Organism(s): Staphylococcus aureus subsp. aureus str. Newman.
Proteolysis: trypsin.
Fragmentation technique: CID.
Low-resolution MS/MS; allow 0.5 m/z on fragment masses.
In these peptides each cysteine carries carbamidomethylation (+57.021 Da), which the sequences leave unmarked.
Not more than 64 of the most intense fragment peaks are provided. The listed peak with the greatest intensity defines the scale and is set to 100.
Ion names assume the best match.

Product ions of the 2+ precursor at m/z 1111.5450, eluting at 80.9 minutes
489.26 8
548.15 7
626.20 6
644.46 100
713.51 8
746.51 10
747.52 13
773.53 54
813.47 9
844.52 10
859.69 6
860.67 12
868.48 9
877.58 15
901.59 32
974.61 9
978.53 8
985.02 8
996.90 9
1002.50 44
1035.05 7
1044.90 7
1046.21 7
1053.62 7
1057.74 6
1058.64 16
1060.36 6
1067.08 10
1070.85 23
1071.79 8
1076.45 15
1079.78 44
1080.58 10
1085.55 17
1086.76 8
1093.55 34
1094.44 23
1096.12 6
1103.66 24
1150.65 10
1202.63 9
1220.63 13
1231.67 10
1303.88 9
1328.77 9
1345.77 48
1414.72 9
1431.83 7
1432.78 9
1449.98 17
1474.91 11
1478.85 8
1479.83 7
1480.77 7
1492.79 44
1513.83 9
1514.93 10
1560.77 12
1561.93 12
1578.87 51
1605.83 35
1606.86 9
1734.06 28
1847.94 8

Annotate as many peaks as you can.
644.46 (y(6)), 773.53 (y(7)), 1578.87 (b(15)), 1345.77 (y(13)), 1002.50 (y(10)), 1492.79 (y(14)), 1605.83 (y(15)), 901.59 (y(9)), 1734.06 (y(16)), 1103.66 (y(11)), 877.58 (b(8)), 1220.63 (b(11)), 1560.77 (b(15)-H2O), 1561.93 (b(15)-H2O 13C), 1474.91 (y(14)-H2O), 1231.67 (y(12)), 844.52 (y(8)), 1432.78 (b(14)-NH3), 974.61 (b(9)-NH3), 1202.63 (b(11)-H2O), 1606.86 (y(15) 13C), 1328.77 (y(13)-NH3), 489.26 (b(5)), 1847.94 (b(18)), 713.51 (b(7)-NH3), 1431.83 (b(14)-H2O), 859.69 (b(8)-H2O)

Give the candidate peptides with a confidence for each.
M(ox)GGNIQLFNQTTGAEPTASIR
Conf.: secure, 99%
Other possibilities: none

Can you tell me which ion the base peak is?
Peak m/z 644.46 -> y(6): the last 6 residues (PTASIR), charge 1+.

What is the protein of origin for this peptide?
3-phosphoshikimate 1-carboxyvinyltransferase (aroA, A6QH15), residues 275 to 295.